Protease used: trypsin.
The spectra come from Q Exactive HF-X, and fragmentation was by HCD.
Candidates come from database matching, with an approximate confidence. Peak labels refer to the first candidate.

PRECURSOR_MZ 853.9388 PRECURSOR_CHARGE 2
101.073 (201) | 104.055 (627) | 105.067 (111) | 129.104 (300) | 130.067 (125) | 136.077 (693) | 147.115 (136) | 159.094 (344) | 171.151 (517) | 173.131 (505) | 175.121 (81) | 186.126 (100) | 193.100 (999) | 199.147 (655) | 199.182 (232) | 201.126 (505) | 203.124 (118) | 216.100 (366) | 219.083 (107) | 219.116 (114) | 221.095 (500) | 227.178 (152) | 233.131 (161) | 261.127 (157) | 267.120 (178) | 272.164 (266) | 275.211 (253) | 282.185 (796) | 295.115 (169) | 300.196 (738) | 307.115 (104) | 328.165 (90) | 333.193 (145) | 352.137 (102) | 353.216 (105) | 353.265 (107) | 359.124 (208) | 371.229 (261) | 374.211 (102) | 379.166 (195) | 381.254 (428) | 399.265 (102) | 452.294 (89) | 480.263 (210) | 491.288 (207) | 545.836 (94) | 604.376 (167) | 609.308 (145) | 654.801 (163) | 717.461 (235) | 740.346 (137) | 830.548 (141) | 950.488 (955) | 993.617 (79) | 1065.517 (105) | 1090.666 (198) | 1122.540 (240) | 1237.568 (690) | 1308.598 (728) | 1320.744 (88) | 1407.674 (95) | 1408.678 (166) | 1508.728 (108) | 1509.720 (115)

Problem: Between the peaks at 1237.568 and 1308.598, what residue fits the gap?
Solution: Subtraction gives 71.030, which matches the residue mass of alanine (A) (71.037).

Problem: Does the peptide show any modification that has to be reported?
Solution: Yes, modified as follows: deamidation on N6.

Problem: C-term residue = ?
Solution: Arginine (R).

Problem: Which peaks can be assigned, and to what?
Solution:
- 175.121: y1 +R
- 333.193: y3 +GT
- 480.263: y4 +F
- 609.308: y5 +E
- 740.346: y6 +M
- 950.488: y8 +PL
- 1065.517: y9 +D
- 1122.540: y10 +G
- 1237.568: y11 +N[+0.9840]
- 1308.598: y12 +A
- 654.801: y12++
- 1407.674: y13 +V
- 1508.728: y14 +T
- 199.147: b2 +VV
- 300.196: b3 +T
- 399.265: b4 +V
- 282.185: b3-H2O
- 381.254: b4-H2O
- 452.294: b5-H2O
- 171.151: a2
- 173.131: int. VT-CO
- 201.126: int. VT
- 272.164: int. TVA
- 359.124: int. AN[+0.9840]GD
- 104.055: immonium M
- 1509.720: y14 isotope

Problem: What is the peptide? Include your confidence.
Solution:
* VVTVAN[+0.9840]GDPLMEFGTR: 0.99

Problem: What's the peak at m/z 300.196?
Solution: The peak at m/z 300.196 is the ion b3, which here means the first 3 residues (VVT), charge 1+.

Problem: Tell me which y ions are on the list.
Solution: y1, y3, y4, y5, y6, y8, y9, y10, y11, y12, y13 and y14.